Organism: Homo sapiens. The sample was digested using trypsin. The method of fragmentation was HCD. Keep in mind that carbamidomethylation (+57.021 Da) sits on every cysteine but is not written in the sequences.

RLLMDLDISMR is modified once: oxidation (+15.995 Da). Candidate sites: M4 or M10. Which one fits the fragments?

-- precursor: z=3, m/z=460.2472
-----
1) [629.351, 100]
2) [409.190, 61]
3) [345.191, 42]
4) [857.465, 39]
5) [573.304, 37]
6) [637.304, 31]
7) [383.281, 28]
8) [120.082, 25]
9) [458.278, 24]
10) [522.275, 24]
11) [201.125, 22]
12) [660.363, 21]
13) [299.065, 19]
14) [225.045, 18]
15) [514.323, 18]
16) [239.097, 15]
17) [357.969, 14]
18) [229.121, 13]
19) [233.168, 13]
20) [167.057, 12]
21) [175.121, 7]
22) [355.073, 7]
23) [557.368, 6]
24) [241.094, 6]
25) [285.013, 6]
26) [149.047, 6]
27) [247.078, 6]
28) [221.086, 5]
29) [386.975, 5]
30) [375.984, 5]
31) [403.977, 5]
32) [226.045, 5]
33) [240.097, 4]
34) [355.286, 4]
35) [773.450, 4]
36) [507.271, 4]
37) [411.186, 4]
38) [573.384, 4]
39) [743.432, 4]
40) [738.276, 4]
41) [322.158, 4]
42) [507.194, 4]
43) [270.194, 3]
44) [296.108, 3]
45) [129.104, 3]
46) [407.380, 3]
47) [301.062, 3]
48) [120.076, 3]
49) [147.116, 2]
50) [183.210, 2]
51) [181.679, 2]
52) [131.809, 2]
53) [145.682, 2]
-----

Ion evidence (y3 at 409.190, b5 at 629.351 and b7 at 857.465) fits M10, not M4. The site is M10, and the peptide is written RLLMDLDISM[Oxidation]R.

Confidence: 0.99
Ion assignments: 175.121 = y1; 201.125 = internal IS; 229.121 = internal DL; 247.078 = internal MD; 270.194 = b2; 322.158 = y2; 345.191 = y3-CH4SO; 355.286 = a3; 383.281 = b3; 409.190 = y3; 458.278 = y4-CH4SO; 514.323 = b4; 522.275 = y4; 573.304 = y5-CH4SO; 629.351 = b5; 637.304 = y5; 857.465 = b7